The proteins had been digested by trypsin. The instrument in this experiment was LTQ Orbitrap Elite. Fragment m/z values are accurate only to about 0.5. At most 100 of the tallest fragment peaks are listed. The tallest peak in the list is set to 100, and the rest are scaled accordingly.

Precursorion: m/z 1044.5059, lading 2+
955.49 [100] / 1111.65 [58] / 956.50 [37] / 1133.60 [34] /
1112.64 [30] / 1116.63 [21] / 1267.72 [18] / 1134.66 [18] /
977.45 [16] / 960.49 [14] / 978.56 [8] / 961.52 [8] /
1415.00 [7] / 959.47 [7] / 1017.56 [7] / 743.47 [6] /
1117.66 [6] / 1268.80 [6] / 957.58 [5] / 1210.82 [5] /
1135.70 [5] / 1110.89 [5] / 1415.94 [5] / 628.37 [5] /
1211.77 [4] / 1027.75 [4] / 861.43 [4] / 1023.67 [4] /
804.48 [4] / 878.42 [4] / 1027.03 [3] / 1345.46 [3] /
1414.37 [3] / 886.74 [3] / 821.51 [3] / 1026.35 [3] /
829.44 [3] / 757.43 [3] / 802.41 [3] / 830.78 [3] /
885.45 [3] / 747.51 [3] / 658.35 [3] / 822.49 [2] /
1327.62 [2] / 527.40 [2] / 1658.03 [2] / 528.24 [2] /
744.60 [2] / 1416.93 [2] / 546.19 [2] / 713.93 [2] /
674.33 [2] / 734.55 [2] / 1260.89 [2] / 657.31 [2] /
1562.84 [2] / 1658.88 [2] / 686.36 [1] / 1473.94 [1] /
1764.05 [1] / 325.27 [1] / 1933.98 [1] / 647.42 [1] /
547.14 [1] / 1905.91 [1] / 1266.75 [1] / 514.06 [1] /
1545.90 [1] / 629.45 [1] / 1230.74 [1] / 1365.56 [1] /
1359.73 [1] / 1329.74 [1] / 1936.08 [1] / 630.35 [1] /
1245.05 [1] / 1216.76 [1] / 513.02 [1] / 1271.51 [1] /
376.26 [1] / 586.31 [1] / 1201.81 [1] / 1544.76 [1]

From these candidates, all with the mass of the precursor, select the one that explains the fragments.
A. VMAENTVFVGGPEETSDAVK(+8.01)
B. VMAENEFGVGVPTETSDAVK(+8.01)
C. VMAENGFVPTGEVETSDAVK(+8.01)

B, i.e. VMAENEFGVGVPTETSDAVK(+8.01).

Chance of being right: 99%
Peak annotations: y3 at 325.27; y5 at 527.40; y6 at 628.37; y6 13C at 629.45; b6-NH3 at 657.31; b6 at 674.33; y7 at 757.43; b7-NH3 at 804.48; b7 at 821.51; y16^2 at 829.44; b8-NH3 at 861.43; b8 at 878.42; y9 at 955.49; y9 13C at 956.50; b9-H2O at 959.47; b9-NH3 at 960.49; b9-NH3 13C at 961.52; b9 at 977.45; b9 13C at 978.56; b10-NH3 at 1017.56; y11 at 1111.65; y11 13C at 1112.64; b11-NH3 at 1116.63; b11-NH3 13C at 1117.66; b11 at 1133.60; b11 13C at 1134.66; y12 at 1210.82; y12 13C at 1211.77; y13 at 1267.72; y13 13C at 1268.80; b19 at 1933.98